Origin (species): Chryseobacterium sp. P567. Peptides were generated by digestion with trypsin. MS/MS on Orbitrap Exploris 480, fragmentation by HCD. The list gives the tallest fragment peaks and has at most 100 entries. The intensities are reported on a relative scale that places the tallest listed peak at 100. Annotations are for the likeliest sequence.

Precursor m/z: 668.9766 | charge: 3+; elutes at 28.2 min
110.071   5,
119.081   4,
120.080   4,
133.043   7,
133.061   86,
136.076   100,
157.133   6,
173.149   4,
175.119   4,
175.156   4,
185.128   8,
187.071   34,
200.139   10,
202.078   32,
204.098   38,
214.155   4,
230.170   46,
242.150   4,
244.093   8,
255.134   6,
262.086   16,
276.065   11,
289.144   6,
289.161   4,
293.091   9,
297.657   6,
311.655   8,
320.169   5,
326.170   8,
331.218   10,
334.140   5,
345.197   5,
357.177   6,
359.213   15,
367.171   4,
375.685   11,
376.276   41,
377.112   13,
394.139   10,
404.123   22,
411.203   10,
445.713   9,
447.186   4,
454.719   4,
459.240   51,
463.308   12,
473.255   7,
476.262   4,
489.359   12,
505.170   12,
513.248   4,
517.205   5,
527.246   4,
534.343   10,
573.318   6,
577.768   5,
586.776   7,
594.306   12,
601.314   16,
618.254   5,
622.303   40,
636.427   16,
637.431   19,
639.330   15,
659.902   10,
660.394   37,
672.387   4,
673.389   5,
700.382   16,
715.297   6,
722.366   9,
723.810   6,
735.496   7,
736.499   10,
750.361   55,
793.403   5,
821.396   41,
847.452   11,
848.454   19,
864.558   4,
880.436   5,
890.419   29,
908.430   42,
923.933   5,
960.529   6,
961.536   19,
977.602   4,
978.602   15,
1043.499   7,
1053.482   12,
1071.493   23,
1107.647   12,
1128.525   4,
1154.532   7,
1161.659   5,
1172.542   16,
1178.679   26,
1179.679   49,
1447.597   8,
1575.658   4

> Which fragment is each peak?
[(133.043, "imm(C(cam))"), (133.061, "y1"), (136.076, "imm(Y)"), (157.133, "internal IA-CO"), (185.128, "internal IA"), (187.071, "y2-NH3"), (204.098, "y2"), (214.155, "internal QI-CO"), (230.170, "tag ion"), (242.150, "internal QI"), (244.093, "internal DQ"), (262.086, "internal TC(+57.02)"), (276.065, "internal C(+57.02)D"), (345.197, "b1"), (357.177, "internal DQI"), (377.112, "internal TC(+57.02)D"), (404.123, "internal C(+57.02)DQ"), (459.240, "b2"), (505.170, "internal TC(+57.02)DQ"), (517.205, "internal C(+57.02)DQI"), (594.306, "a3"), (622.303, "b3"), (722.366, "a4"), (750.361, "b4"), (793.403, "a5"), (821.396, "b5"), (880.436, "a6"), (890.419, "b6-H2O"), (908.430, "b6"), (1043.499, "a7"), (1053.482, "b7-H2O"), (1071.493, "b7"), (1154.532, "b8-H2O"), (1172.542, "b8"), (1447.597, "b10"), (1575.658, "b11")]

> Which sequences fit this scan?
(+229.16)-DNYQASYTC(+57.02)DQIIAN
Chance of being right: 0.99

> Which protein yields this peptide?
Ancillary SecYEG translocon subunit/Cell division coordinator CpoB TPR domain-containing protein (EG352_05770, A0AAD0YVA3, Chryseobacterium indologenes), residues 953 to 967; the same sequence is also encoded elsewhere (other genes: 1).

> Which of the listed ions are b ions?
b1, b2, b3, b4, b5, b6, b7, b8, b10 and b11.

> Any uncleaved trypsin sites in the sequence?
No missed sites.